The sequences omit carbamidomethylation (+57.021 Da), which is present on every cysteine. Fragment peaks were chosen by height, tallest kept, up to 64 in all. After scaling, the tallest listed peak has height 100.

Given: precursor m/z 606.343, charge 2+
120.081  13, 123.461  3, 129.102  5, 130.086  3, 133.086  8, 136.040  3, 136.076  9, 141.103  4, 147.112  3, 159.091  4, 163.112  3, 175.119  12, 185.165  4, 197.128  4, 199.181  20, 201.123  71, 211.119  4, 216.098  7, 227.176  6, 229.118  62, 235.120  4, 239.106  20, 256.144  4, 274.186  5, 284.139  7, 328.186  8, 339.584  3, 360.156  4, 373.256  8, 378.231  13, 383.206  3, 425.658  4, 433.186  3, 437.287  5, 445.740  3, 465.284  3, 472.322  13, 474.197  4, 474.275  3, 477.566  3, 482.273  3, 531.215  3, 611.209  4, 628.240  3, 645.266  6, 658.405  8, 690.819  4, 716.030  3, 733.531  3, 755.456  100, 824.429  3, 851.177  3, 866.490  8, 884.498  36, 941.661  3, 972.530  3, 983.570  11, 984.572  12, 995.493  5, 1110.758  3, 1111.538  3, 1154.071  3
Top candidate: DLVEPWVVVR - 99%
Mods: none
Intensity explained: 65%
Backbone bonds with an ion: 8 of 9
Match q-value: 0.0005
Protein match: Ephrin type-B receptor 4 (EPHB4, P54760)
Location: 385-394
Precursor neutral mass: 1210.671 Da
Ion assignments:
755.46,y6
201.12,a2
229.12,b2
884.50,y7
472.32,y4
378.23,y6²⁺
984.57,y8+i
175.12,y1
983.57,y8
328.19,b3
373.26,y3
658.41,y5
866.49,y7-H2O
284.14,internal-PW
274.19,y2
256.14,internal-PW-CO
159.09,imm. W
482.27,internal-PWVV
383.21,internal-PWV

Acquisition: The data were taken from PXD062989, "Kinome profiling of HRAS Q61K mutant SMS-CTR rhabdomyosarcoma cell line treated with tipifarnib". In terms of species, the sample is from Homo sapiens. Experimental condition: strain: SMS-CTR; material: rhabdomyosarcoma cell line; genotype: HRAS Q61K mutant; extract: multiplexed kinase inhibitor bead enrichment. The protease used was trypsin. MS/MS on Q Exactive HF, fragmentation by HCD.